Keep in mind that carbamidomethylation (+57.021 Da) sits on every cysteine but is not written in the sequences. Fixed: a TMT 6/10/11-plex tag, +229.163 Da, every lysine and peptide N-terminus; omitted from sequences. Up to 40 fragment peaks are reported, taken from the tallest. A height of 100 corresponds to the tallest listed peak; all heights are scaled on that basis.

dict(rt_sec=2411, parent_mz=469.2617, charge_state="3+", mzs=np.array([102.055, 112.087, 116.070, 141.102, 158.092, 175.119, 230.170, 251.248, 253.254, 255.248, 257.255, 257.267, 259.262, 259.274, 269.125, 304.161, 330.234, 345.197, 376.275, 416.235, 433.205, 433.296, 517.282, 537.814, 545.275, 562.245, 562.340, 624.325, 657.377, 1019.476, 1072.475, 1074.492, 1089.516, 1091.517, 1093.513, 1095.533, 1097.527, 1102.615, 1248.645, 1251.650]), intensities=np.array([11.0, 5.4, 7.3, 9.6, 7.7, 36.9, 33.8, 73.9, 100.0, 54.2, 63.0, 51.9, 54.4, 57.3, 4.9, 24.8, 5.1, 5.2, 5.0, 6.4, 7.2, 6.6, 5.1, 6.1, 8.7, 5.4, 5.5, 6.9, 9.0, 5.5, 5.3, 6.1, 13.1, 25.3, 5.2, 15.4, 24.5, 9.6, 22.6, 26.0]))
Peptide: QKEEEER
Estimated confidence: fairly high
Close rivals: none found
Elemental formula: C53[13C]8H102N14[15N]2O21
Calculated monoisotopic mass: 1404.7615 Da
Mass error: +1.3 ppm
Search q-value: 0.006
Neutral mass: 1404.763 Da
Peaks accounted for: 175.119 -> y_1, 230.170 -> cleaved tag, 304.161 -> y_2, 102.055 -> imm(E), 1102.615 -> b_5, 158.092 -> y_1-NH3, 433.205 -> y_3, 112.087 -> imm(R-NH3), 562.245 -> y_4, 330.234 -> a_1

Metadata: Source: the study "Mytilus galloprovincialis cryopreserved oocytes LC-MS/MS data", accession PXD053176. The material is from Mytilus galloprovincialis. Sample conditions: material: oocytes; multiplexed conditions: seawater control, DMSO 1.5 M, ethylene glycol 1.5 M, each cryoprotectant with flash freezing or monitored slow freezing; fraction: 1. The proteins had been digested by trypsin. The instrument in this experiment was LTQ Orbitrap Elite.